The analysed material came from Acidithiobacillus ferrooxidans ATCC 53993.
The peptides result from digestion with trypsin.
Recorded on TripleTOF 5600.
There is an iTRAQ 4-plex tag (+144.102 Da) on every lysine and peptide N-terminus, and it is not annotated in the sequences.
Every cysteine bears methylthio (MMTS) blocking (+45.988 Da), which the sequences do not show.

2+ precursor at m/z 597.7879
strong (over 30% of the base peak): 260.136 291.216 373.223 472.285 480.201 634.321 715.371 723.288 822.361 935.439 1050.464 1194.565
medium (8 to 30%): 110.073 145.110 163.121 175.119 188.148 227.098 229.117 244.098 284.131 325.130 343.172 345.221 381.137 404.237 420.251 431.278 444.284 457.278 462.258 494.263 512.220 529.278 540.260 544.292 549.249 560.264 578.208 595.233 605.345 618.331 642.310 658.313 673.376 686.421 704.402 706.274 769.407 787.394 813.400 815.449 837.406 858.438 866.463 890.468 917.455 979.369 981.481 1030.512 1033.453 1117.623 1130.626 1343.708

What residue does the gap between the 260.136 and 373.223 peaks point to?
The gap comes to 113.087. The residue that fits is leucine or isoleucine (L/I), residue mass 113.084.

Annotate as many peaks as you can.
y4 480.201 | prec 1194.565 | b1 260.136 | b2 373.223 | y7 822.361 | b5 715.371 | y8 935.439 | b3 472.285 | y6 723.288 | y3 381.137 | a2 345.221 | tag ion 145.110 | y6-17 706.274 | y5 595.233 | y1 175.119 | y5-17 578.208

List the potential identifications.
DLVQDVGCR
Est. probability: 99%

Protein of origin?
Carbamoyl phosphate synthase small chain (carA, B7J5T7), residues 155 to 163.

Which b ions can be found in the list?
b1, b2, b3 and b5.

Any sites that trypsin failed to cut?
None present.